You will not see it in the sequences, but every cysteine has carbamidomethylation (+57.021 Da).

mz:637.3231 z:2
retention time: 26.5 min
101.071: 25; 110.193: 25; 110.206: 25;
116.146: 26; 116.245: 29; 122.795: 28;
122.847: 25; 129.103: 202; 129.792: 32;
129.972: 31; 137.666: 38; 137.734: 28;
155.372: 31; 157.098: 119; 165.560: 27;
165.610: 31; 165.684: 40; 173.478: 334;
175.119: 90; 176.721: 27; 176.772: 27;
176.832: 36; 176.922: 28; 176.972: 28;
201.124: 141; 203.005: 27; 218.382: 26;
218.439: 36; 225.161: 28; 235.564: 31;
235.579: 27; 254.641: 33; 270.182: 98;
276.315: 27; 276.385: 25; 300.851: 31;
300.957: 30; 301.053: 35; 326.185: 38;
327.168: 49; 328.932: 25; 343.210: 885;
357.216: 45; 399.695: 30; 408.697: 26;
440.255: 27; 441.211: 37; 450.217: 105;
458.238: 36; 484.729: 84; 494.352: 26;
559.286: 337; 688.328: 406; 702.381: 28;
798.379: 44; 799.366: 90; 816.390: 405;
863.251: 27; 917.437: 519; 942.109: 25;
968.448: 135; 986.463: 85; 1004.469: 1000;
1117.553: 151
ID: GVISTQETDPAR
Estimated probability: 99%
Chemical formula: C52H88N16O21; Precursor mass error: +0.5 ppm; Bonds covered: 9 of 11; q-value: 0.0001; Protein match: Carbamoyl phosphate synthase small chain (carA, Q726J4); Position in protein: 128-139; Observed mass: 1272.632 Da; Residues whose order the peaks leave open: G1-V2, P10-A11
Matched peaks: 175.12 is y1; 343.21 is y3; 458.24 is y4; 559.29 is y5; 688.33 is y6; 816.39 is y7; 408.70 is y7(2+); 917.44 is y8; 1004.47 is y9; 1117.55 is y10; 157.10 is b2; 270.18 is b3; 357.22 is b4; 326.19 is y3-NH3; 441.21 is y4-NH3; 798.38 is y7-H2O; 799.37 is y7-NH3; 399.70 is y7-H2O(2+); 450.22 is y8-H2O(2+); 986.46 is y9-H2O; 440.26 is b5-H2O; 129.10 is a2; 201.12 is int. IS; 101.07 is Q immonium

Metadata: The sample comes from Nitratidesulfovibrio vulgaris str. Hildenborough. Sample details: strain: Hildenborough DSM 644; material: whole cell pellet; treatment: no sulfamethoxazole; dose: 0 µM; medium: hydrogen, acetate, sulfate; time: day 31, late stationary phase; extract: tryptic digest of crude extract. Protease for the digest: trypsin. Setup: Orbitrap Fusion, HCD.